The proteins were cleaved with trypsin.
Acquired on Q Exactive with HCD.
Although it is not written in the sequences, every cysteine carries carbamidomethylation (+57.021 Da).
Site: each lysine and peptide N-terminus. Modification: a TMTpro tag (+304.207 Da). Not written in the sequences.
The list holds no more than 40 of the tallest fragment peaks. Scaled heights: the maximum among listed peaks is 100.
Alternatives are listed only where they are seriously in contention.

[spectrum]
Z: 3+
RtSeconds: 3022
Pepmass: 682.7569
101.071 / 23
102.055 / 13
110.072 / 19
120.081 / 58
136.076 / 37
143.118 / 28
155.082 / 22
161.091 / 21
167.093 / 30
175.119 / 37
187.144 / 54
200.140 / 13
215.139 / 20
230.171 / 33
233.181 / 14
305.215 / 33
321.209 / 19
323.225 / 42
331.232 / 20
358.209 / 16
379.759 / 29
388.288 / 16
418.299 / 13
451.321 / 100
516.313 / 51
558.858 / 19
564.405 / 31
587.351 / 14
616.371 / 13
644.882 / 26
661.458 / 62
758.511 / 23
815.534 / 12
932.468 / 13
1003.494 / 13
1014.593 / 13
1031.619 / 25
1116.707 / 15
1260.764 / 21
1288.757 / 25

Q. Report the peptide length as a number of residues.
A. It has 13 residues.

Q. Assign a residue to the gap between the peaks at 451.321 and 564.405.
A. With a residue mass of 113.084, leucine or isoleucine (L/I) matches the gap of 113.084.

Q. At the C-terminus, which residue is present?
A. K = lysine.

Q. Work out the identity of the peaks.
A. 451.321 = y1, 661.458 = y3, 187.144 = TL-CO internal, 516.313 = b6++, 305.215 = cleaved tag, 564.405 = y2, 379.759 = y4++, 644.882 = b9++, 1288.757 = b9, 1031.619 = b6, 758.511 = y4, 155.082 = GP internal, 1260.764 = a9, 215.139 = TL internal, 331.232 = y3++, 1014.593 = b6-NH3, 616.371 = b8++, 418.299 = b1, 102.055 = imm(E), 815.534 = y5

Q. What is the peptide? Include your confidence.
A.
1. LRETLNISGPPLK - secure

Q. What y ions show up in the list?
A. y1, y2, y3, y4 and y5.

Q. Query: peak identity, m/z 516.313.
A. m/z 516.313: b6++, the first 6 residues (LRETLN), charge 2+.

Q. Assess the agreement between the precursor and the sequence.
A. Theory gives m/z 682.7571; the error is then -0.3 ppm.